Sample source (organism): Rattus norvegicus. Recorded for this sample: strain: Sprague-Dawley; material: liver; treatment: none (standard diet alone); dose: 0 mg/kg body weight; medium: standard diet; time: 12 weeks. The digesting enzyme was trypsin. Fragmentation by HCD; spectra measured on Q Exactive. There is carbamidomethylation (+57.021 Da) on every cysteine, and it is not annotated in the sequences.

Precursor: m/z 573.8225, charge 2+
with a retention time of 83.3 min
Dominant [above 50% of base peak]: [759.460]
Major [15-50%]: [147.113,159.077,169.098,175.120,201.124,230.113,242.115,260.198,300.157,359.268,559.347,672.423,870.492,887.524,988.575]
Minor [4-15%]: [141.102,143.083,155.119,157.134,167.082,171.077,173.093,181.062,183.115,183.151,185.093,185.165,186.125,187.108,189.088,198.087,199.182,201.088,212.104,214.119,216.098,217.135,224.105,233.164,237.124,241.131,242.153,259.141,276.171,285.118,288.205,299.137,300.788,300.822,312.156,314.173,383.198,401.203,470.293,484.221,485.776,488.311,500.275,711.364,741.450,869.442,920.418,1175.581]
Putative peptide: ASTQSLAEVLK
Match probability: 99%
Other contenders: none found
Theoretical neutral mass: 1145.6292 Da; Error: +1.1 ppm; Bond coverage: 9 of 10; From protein: All-trans-retinol 13,14-reductase (Retsat, Q8VHE9); Protein positions: 236-246; Order not fixed by the main ion series: A1-S2
Peak labels: 147.113 (y_1), 159.077 (b_2), 171.077 (int. ST-H2O), 173.093 (int. AE-CO), 183.115 (int. SL-H2O), 189.088 (int. ST), 198.087 (int. QS-H2O), 201.088 (int. AE), 201.124 (int. SL), 212.104 (int. TQ-H2O), 216.098 (int. QS), 230.113 (int. TQ), 242.115 (b_3-H2O), 260.198 (y_2), 300.157 (int. AEV), 314.173 (int. LAE), 359.268 (y_3), 401.203 (int. SLAE), 470.293 (y_4-H2O), 485.776 (y_9-H2O++), 488.311 (y_4), 559.347 (y_5), 672.423 (y_6), 741.450 (y_7-H2O), 759.460 (y_7), 869.442 (b_9-H2O), 870.492 (y_8-NH3), 887.524 (y_8), 988.575 (y_9)